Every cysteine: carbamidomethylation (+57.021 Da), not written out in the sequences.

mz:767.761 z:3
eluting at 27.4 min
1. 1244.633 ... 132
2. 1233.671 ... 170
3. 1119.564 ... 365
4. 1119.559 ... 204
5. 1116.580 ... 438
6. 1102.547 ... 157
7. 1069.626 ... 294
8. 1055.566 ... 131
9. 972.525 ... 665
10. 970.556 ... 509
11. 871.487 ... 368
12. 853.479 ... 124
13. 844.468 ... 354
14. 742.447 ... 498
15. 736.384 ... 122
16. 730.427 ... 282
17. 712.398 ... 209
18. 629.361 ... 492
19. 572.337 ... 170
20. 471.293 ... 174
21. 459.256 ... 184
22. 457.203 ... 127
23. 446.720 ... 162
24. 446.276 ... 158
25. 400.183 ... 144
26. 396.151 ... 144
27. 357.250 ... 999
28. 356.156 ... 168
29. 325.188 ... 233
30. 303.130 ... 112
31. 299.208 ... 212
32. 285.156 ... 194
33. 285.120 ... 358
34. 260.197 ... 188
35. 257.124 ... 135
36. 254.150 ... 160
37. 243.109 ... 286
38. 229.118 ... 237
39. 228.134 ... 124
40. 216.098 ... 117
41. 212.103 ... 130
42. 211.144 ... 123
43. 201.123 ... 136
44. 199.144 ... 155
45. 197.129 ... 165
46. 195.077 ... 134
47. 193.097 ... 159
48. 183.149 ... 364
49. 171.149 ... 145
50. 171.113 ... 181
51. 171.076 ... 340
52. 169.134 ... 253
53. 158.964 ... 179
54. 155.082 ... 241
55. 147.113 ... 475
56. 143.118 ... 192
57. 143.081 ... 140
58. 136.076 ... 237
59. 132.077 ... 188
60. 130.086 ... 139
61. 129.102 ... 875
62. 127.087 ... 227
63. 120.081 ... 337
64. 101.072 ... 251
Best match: KAVFNGLNQM[Oxidation]IVVELGTNPLK (confidence 99%)
Modified residues: oxidation on M10
Intensity explained: 66%
Bond coverage: 16 of 20
Species: Equus caballus
Peaks accounted for:
101.072 imm. Q
120.081 imm. F
129.102 y1-H2O+
130.086 y1-NH3+
143.118 internal AV-CO
147.113 y1+
171.113 internal AV
171.149 internal VV-CO
183.149 internal PL-CO
199.144 internal VV
201.123 internal VE-CO
211.144 internal PL
212.103 internal NP
216.098 internal TN
228.134 internal LN
229.118 internal VE
243.109 internal NQ
260.197 y2+
285.156 internal NGL
299.208 b3+
325.188 internal NPL
357.250 y3+
446.276 b4+
471.293 y4+
572.337 y5+
629.361 y6+
730.427 b7+
742.447 y7+
844.468 b8+
853.479 y8-H2O+
871.487 y8+
970.556 y9+
972.525 b9+
1055.566 b10-CH4SO+
1069.626 y10+
1119.564 b10+

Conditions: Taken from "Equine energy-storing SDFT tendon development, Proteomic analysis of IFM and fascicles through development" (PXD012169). Organism: Equus caballus. For digestion, trypsin was used. The mass spectrometer was Q Exactive.